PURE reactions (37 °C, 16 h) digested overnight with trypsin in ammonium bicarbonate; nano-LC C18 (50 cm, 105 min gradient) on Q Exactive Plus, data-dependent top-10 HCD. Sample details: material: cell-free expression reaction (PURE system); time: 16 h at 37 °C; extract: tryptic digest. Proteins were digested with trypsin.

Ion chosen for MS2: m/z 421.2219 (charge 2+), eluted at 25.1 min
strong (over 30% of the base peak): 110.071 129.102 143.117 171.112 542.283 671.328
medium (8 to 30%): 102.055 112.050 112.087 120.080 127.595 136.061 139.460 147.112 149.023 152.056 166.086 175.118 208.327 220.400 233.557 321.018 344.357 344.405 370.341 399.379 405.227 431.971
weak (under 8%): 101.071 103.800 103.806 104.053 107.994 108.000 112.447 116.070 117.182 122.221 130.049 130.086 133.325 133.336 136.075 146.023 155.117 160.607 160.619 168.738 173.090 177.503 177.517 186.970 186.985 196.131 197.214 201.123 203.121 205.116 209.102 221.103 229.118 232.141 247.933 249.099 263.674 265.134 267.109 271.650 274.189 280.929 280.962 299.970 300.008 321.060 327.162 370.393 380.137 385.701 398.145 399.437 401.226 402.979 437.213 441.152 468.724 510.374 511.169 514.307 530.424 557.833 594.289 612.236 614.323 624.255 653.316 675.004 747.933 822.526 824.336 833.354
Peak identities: y1 (175.118), y2 (274.189), y3 (405.227), y4 (542.283), y4^2 (271.650), y5 (671.328), y6^2 (385.701), b2 (171.112), b4 (437.213), y5-H2O (653.316), y5-H2O^2 (327.162), a2 (143.117), EHM-H2O internal (380.137), EHM internal (398.145), imm. E (102.055), imm. M (104.053), imm. H (110.071), imm. R-NH3 (112.087)
Proposed sequence: AVEHMVR - secure
Calculated mass: 840.4276 Da
Cleavage: one end was not made by the enzyme
Order taken from the database: none